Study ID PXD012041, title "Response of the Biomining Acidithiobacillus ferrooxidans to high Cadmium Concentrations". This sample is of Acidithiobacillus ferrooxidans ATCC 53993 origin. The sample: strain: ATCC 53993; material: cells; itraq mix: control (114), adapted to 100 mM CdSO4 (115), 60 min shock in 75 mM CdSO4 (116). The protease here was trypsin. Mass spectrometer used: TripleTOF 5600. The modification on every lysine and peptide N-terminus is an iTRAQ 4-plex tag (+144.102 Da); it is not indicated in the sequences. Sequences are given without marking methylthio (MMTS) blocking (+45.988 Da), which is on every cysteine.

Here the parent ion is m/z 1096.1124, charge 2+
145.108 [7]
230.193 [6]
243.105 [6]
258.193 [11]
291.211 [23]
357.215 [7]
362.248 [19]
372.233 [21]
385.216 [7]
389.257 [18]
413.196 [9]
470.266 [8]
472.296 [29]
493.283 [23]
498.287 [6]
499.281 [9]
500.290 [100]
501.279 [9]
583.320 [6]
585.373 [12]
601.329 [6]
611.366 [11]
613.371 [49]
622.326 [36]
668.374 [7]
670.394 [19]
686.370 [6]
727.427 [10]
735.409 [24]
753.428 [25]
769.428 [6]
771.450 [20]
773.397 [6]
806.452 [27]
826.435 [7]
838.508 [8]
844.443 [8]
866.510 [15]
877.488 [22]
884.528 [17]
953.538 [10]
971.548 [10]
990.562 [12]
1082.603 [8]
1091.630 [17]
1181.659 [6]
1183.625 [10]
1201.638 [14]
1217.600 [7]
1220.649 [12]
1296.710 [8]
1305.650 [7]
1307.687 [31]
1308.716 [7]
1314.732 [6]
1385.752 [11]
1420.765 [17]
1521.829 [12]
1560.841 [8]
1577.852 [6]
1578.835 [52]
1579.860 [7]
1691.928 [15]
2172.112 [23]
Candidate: LNQIGTLSETLAAIEMAK, 99%
Formula: C90[13C]6H167N23[15N]2O30S
Explained intensity: 77%
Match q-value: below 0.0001
Taxon: Acidithiobacillus ferrooxidans
Order not shown by the fragments: none
Peak identities: b3 at 500.290, y14 at 1578.835, b4 at 613.371, y4 at 622.326, y11 at 1307.687, a3 at 472.296, y6 at 806.452, b6-H2O at 753.428, y5 at 735.409, y1 at 291.211, y3 at 493.283, y7 at 877.488, b2 at 372.233, b6 at 771.450, b5 at 670.394, y2 at 362.248, b7 at 884.528, y9 at 1091.630, y12 at 1420.765, b7-H2O at 866.510, y15 at 1691.928, b10 at 1201.638, y8 at 990.562, y10 at 1220.649, y13 at 1521.829, b1 at 258.193, b12 at 1385.752, b8 at 971.548, b10-H2O at 1183.625, b8-H2O at 953.538, b9-H2O at 1082.603, b11-H2O at 1296.710, y14-H2O at 1560.841, intact tag at 145.108, int(NQ) at 243.105, b11 at 1314.732, a1 at 230.193